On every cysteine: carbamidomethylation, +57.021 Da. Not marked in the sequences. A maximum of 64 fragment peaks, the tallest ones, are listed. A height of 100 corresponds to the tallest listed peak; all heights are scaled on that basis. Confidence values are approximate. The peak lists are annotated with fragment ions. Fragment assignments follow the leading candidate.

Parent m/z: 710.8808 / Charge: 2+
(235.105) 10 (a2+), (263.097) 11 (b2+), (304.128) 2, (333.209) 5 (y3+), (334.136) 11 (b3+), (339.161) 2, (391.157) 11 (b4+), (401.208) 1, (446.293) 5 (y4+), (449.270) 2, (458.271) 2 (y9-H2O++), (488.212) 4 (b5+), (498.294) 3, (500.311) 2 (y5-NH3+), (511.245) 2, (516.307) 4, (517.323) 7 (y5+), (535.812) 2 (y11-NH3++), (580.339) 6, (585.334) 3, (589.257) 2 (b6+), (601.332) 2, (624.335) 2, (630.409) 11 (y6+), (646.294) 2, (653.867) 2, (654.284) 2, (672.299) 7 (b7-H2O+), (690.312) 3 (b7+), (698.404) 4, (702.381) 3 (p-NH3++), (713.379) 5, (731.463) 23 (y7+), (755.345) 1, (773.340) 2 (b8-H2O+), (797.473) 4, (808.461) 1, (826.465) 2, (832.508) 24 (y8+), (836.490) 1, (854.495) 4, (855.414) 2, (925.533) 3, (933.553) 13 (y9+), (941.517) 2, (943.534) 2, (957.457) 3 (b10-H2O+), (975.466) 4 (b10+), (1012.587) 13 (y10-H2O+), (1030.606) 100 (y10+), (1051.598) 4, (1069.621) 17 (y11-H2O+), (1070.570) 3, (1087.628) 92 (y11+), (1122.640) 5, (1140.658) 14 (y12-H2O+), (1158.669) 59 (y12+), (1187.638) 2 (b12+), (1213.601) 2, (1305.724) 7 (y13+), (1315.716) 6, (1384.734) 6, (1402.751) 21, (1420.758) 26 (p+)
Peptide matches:
1. DFAGPTTTLALVSK (confident)
Monoisotopic mass: 1419.7609 Da
Error: -9.8 ppm
Share of listed intensity explained: 81%
Bonds covered: 12 of 13
Neutral mass: 1419.747 Da
Residues whose order the peaks leave open: S13-K14

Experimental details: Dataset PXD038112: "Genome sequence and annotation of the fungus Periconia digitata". Sample organism: Periconia digitata. Sample details: strain: Y3 (CNCM I-4278); material: mycelium. Proteins were proteolysed with trypsin. The mass spectrometer was timsTOF Pro.